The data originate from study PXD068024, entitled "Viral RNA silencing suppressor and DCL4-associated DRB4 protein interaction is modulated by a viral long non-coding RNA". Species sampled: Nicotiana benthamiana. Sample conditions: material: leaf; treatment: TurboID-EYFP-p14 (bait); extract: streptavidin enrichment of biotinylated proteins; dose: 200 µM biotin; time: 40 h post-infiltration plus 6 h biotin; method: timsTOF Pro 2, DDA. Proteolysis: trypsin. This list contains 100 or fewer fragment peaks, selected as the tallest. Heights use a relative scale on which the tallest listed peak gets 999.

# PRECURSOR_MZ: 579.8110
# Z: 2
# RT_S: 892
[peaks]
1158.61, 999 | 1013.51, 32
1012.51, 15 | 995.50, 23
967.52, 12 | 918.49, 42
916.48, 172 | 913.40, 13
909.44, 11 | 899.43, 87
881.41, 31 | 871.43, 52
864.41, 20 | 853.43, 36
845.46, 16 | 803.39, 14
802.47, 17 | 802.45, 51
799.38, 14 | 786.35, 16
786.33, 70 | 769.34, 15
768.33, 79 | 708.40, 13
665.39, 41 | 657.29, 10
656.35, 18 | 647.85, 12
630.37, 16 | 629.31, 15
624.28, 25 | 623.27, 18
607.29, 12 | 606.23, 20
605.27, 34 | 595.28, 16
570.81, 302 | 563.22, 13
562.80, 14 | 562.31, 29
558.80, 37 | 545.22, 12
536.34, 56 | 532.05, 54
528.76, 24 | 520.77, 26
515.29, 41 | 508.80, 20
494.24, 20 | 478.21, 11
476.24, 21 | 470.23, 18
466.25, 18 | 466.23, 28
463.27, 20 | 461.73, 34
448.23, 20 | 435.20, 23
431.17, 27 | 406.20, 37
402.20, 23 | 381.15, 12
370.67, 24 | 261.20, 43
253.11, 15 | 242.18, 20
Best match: EINHEYLLK
Probability correct: 99%
PTMs: none | Calculated monoisotopic mass: 1157.6081 Da | Matched intensity: 68% | Backbone bonds with an ion: 8 of 8 | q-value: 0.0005 | Neutral mass: 1157.607 Da | Residues the ladder does not order: none
Peak labels: 406.20 is internal-EYL, 494.24 is b4, 515.29 is y8++, 536.34 is y4, 570.81 is precursor-H2O++, 595.28 is a5, 605.27 is b5-H2O, 623.27 is b5, 665.39 is y5, 768.33 is b6-H2O, 786.33 is b6, 802.45 is y6, 871.43 is a7, 881.41 is b7-H2O, 899.43 is b7, 916.48 is y7, 995.50 is b8-NH3, 1012.51 is b8, 1158.61 is precursor